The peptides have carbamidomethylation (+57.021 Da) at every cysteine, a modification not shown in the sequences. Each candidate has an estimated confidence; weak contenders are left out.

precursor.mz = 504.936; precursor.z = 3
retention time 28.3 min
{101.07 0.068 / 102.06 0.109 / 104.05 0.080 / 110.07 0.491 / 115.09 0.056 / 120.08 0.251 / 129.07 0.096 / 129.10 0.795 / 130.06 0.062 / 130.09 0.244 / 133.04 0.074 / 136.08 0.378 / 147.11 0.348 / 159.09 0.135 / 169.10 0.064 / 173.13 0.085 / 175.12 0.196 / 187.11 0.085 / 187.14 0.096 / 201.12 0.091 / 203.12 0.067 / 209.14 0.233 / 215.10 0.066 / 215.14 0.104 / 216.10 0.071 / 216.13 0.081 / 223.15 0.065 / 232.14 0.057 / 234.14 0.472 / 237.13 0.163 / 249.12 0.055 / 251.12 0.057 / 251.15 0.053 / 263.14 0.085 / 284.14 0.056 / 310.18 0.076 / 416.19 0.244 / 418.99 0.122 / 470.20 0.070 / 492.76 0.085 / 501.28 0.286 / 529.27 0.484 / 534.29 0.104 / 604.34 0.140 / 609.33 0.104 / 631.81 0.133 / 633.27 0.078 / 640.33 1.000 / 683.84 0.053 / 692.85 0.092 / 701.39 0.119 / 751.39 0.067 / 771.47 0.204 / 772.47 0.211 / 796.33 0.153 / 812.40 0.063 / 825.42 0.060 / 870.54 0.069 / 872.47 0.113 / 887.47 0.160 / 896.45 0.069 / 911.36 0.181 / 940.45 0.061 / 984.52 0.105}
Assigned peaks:
129.10,y1-18
130.09,y1-17
147.11,y1
159.09,immonium W
215.10,y4-17^2
216.13,y2-18
234.14,y2
416.19,b4
492.76,y8^2
501.28,a5
529.27,b5
534.29,b9^2
631.81,b11-17^2
640.33,b11^2
683.84,b12^2
701.39,y6
751.39,int(PWVRPD)
812.40,b7
887.47,y7
984.52,y8
Call: RDGSLPWVRPDSK 99%
PTMs: none
Molecular formula: C66H105N21O20
Backbone bonds with an ion: 7 of 12
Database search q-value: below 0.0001
Precursor neutral mass: 1511.786 Da
Order taken from the database: R1-S4, V8-R9, P10-D11
Probably co-isolated: VDYYCYK [z=2] - y2 310.18, y3 470.20, y4 633.27, y5 796.33, y6 911.36

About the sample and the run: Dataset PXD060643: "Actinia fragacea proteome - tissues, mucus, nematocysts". The sample was taken from Actinia fragacea. Recorded for this sample: material: nematocysts; extract: SDT buffer protein extract, trypsin digest. The enzyme used for digestion was trypsin. Instrument of acquisition: Q Exactive HF.